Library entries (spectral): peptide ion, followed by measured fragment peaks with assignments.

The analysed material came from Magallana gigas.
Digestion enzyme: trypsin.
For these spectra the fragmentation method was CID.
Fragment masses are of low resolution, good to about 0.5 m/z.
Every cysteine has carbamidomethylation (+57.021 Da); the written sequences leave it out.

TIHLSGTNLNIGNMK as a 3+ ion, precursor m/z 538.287
187.24,33 = a2
338.88,61
395.37,49 = y7^2
404.00,78
412.66,52
443.72,37
449.27,415 = y4
450.23,65 = y4 13C
452.39,93 = y8^2
455.41,151
460.47,255 = b9-18^2
461.33,119
465.50,39
469.37,487 = b9^2
490.22,48
505.11,33
508.76,45
510.37,55
511.51,62
512.17,42
515.10,42
517.15,131
517.92,192
519.89,44
520.92,130
525.90,158
526.77,999 = b10^2
529.06,141
529.77,91
532.28,45
560.24,54
562.27,278 = y5
563.30,54 = y5 13C
565.52,50
569.06,60
573.98,260 = b11-18^2
574.91,75
582.93,322 = b11^2
586.27,32
611.43,44 = b12^2
618.06,35
625.11,121
649.07,52
650.18,57
651.86,36
653.44,141
654.32,38
659.27,77
660.20,54
668.53,49 = b13^2
676.34,447 = y6
677.31,99 = y6 13C
678.11,33
699.70,44
710.44,92 = b7
711.50,37 = b7 13C
772.38,33
781.42,38
814.51,57
815.47,40
824.42,121 = b8
861.46,118
862.55,37
937.52,59 = b9
Match confidence: 0.99